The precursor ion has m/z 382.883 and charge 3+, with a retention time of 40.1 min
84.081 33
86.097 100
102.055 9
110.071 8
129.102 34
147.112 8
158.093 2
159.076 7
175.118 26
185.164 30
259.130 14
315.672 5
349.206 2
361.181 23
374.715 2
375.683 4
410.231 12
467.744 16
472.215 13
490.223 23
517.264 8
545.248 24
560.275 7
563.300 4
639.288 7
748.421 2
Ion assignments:
ion	m/z
y1 +K	147.112
y3 +TT	349.206
y5 +VD	563.300
y7 +GK	748.421
y7++	374.715
y8++ +A	410.231
y9++ +D	467.744
y1-H2O	129.102
a2	185.164
K-NH3 immonium	84.081
L/I immonium	86.097
Shortlist:
1. LVDAGKVDTTK | 0.99
Monoisotopic mass: 1145.6292 Da
Intensity explained: 58%
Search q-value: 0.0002
Taxon: Pseudomonas putida

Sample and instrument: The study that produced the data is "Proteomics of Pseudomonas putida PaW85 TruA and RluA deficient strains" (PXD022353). The sample was obtained from Pseudomonas putida KT2440. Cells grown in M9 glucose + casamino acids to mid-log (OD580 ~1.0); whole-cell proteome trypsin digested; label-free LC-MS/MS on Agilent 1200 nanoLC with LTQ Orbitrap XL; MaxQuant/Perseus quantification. Sample conditions: strain: PaW85 (KT2440 isogenic); material: whole cells; genotype: rluA deletion; medium: M9 glucose + casamino acids; time: mid-log phase. Peptides were produced with trypsin as the protease. The mass spectrometer used for acquisition was LTQ Orbitrap XL.